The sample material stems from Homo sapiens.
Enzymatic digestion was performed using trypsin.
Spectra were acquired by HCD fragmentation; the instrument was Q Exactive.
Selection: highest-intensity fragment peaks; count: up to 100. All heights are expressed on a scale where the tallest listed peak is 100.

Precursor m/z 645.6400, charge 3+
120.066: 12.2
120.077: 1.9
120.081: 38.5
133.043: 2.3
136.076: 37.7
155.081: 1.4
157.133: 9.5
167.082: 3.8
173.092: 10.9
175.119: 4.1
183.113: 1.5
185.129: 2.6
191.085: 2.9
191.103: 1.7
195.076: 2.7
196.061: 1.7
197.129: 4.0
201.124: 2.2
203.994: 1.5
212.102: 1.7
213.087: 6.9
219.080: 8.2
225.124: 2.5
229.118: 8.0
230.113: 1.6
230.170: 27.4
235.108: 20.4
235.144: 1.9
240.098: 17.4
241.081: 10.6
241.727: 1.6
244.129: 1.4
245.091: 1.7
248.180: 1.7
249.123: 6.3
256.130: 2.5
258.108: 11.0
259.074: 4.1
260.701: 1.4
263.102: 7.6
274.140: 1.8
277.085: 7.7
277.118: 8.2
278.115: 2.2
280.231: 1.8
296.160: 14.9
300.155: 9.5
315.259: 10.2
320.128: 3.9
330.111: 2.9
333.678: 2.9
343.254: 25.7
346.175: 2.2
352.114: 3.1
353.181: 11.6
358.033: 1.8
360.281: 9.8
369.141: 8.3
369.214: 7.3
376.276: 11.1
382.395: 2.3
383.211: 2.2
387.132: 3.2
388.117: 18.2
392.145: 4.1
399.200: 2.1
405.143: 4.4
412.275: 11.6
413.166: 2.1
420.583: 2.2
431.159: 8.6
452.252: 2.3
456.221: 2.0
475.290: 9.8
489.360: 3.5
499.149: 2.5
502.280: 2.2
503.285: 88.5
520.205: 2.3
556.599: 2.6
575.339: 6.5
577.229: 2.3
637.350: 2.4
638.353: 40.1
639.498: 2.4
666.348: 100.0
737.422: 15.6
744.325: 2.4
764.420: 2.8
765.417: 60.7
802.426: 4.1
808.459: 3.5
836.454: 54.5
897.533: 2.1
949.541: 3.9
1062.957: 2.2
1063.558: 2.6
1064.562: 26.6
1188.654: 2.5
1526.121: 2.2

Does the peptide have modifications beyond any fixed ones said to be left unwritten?
Yes, the peptide carries a TMT 6/10/11-plex tag on the N-terminus, carbamidomethylation on C2 and oxidation on M12.

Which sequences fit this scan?
(tmt)-LC(cam)YVALDFEQEM(ox)AT 99%

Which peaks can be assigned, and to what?
m/z 120.066: y1
m/z 191.103: y2
m/z 343.254: b1
m/z 503.285: b2
m/z 666.348: b3
m/z 765.417: b4
m/z 836.454: b5
m/z 949.541: b6
m/z 1064.562: b7
m/z 173.092: y2-H2O
m/z 274.140: y3-CH4SO
m/z 320.128: y3-H2O
m/z 577.229: y5-H2O
m/z 315.259: a1
m/z 475.290: a2
m/z 638.353: a3
m/z 737.422: a4
m/z 808.459: a5
m/z 157.133: internal AL-CO
m/z 185.129: internal AL
m/z 191.085: internal M(ox)A-CO
m/z 201.124: internal LD-CO
m/z 219.080: internal M(ox)A
m/z 229.118: internal LD
m/z 230.113: internal EQ-CO
m/z 235.108: internal DF-CO
m/z 240.098: internal EQ-H2O
m/z 249.123: internal FE-CO
m/z 258.108: internal EQ
m/z 259.074: internal EM(ox)-H2O
m/z 263.102: internal DF
m/z 277.085: internal EM(ox)
m/z 277.118: internal FE
m/z 300.155: internal ALD
m/z 387.132: internal QEM(ox)-H2O
m/z 392.145: internal DFE
m/z 405.143: internal QEM(ox)
m/z 520.205: internal DFEQ
m/z 120.081: Imm-F
m/z 133.043: Imm-C(cam)
m/z 136.076: Imm-Y
m/z 230.170: tag ion

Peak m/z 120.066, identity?
The ion y1 accounts for m/z 120.066: the last residue (T), charge 1+.